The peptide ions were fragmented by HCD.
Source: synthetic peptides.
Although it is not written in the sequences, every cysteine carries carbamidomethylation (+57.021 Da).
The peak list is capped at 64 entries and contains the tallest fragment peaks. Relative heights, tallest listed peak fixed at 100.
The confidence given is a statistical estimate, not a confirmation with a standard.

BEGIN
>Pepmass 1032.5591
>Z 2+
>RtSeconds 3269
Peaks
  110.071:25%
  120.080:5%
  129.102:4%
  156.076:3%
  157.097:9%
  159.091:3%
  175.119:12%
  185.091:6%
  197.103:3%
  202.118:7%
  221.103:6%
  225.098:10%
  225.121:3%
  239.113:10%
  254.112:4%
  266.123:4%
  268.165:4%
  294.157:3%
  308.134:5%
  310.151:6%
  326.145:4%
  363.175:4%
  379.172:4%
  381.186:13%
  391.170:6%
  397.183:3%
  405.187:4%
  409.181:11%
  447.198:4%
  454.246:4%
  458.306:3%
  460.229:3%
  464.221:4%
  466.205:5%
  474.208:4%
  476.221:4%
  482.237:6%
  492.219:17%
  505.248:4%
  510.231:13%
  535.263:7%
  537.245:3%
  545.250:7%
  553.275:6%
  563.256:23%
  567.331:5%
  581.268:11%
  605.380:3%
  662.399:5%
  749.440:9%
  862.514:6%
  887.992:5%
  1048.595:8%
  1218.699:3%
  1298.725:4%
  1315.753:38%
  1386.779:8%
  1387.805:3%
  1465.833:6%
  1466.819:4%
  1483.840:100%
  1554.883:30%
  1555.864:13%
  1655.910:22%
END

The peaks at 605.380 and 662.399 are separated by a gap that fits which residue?
Gap of 57.019 observed, consistent with residue mass 57.021 for glycine (G).

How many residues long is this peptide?
Residues: 20.

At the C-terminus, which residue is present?
R (arginine).

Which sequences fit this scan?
{"SPSHTAPAPGLWLSGFGLLR": "confident"}

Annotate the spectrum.
110.07 [imm H], 120.08 [imm F], 157.10 [a2], 159.09 [imm W], 175.12 [y1], 185.09 [b2], 197.10 [internal SH-28], 221.10 [internal HT-18], 225.10 [internal SH], 239.11 [internal HT], 254.11 [b3-18], 268.17 [internal PGL], 308.13 [internal SHT-18], 310.15 [internal HTA], 326.15 [internal SHT], 381.19 [a4], 391.17 [b4-18], 397.18 [internal SHTA], 409.18 [b4], 454.25 [internal PGLW], 458.31 [y4], 482.24 [a5], 492.22 [b5-18], 510.23 [b5], 553.28 [a6], 563.26 [b6-18], 567.33 [internal PGLWL], 581.27 [b6], 605.38 [y5], 662.40 [y6], 862.51 [y8], 887.99 [y17-18^2], 1048.60 [y9], 1218.70 [y11], 1298.73 [y12-17], 1315.75 [y12], 1386.78 [y13], 1465.83 [y14-18], 1466.82 [y14-17], 1483.84 [y14], 1554.88 [y15], 1655.91 [y16]

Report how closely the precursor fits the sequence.
That is an error of +4.1 ppm, since the calculated m/z is 1032.5549.